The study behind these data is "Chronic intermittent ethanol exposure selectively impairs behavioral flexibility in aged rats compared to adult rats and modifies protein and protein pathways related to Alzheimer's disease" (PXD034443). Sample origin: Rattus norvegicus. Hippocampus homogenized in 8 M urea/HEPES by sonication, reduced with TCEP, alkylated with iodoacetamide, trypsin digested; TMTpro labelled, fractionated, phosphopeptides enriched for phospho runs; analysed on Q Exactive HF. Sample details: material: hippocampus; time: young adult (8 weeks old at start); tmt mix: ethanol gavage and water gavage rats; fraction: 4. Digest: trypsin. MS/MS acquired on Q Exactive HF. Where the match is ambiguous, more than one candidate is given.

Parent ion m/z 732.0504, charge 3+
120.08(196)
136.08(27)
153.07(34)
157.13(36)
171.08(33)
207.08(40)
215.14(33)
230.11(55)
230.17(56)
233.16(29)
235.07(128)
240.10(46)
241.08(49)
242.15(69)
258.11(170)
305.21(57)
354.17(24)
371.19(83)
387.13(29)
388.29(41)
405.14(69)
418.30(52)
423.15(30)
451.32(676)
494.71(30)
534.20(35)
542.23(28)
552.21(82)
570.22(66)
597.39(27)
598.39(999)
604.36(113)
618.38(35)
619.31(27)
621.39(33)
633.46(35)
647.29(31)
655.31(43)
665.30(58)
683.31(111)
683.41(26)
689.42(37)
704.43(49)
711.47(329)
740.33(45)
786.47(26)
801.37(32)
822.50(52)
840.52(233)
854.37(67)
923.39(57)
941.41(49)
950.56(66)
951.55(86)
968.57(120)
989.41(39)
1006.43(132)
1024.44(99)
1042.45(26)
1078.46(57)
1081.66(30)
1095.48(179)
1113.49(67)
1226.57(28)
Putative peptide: M(ox)SSTFIGNSTAIQELFK(tmtpro)
Certainty: near certain, 99%
Competing matches: none
Modifications: oxidation on M1 and a TMTpro tag on K17
Elemental formula: C91[13C]7H157N21[15N]2O31S
Theoretical neutral mass: 2193.1312 Da
Mass error: -0.8 ppm
Bond coverage: 14 of 16
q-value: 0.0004
Observed mass: 2193.129 Da
Order taken from the database: M1-S2, S3-T4
What each peak is:
451.32: y1
598.39: y2
711.47: y3
840.52: y4
968.57: y5
1081.66: y6
235.07: b2
423.15: b4
570.22: b5
683.31: b6
740.33: b7
854.37: b8
941.41: b9
1042.45: b10
1113.49: b11
1226.57: b12
822.50: y4-H2O
950.56: y5-H2O
951.55: y5-NH3
171.08: b2-CH4SO
258.11: b3-CH4SO
405.14: b4-H2O
552.21: b5-H2O
619.31: b6-CH4SO
665.30: b6-H2O
923.39: b9-H2O
1024.44: b10-H2O
1095.48: b11-H2O
207.08: a2
542.23: a5
655.31: a6
242.15: int. IQ
371.19: int. IQE
120.08: Imm-F
305.21: cleaved tag